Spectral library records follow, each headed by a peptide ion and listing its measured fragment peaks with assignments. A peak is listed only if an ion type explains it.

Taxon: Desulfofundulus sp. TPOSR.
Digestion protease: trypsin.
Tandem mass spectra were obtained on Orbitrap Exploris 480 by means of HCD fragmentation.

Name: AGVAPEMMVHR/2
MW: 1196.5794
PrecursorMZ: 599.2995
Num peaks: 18
110.07 5 imm. H
175.12 17 y1+
199.11 3 internal-PE-CO
200.14 4 a3+
227.10 6 internal-PE
228.14 43 b3+
271.18 8 a4+
299.17 7 b4+
312.18 5 y2+
411.25 4 y3+
450.22 47 y7++
485.73 17 y8++
542.29 8 y4+
673.33 17 y5+
802.37 13 y6+
882.40 4 y7-NH3+
899.43 100 y7+
970.46 17 y8+
ID confidence: 99%